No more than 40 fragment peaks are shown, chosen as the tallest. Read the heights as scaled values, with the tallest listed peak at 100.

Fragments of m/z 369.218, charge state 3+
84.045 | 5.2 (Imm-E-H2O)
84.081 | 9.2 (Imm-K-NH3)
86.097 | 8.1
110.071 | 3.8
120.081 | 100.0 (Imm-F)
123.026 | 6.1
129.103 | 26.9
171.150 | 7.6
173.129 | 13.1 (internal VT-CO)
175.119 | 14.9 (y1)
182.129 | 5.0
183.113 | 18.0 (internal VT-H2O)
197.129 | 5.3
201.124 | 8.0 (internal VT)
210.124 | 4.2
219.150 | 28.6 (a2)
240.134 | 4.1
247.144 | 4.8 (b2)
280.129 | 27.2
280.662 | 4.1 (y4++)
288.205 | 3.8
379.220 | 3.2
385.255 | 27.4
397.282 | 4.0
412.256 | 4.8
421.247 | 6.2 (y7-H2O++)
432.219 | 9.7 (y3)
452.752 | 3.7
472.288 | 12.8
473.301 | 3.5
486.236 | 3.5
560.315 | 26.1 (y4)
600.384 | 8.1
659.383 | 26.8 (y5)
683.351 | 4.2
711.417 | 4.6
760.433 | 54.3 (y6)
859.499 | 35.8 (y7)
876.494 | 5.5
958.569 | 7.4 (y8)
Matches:
1) FVVTVKQER: secure, 99%
Chemical formula: C50H84N14O14
Intensity explained: 67%
From protein: SWI/SNF-related matrix-associated actin-dependent regulator of chromatin subfamily E member 1-related (HMG20B, Q9P0W2)
Location: 26-34
Organism: Homo sapiens

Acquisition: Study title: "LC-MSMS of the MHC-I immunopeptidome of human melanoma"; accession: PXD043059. This one is from Homo sapiens. The sample: extract: MHC class I immunoprecipitated peptides. Digestion protocol: none (no protease). Instrument used: orbitrap.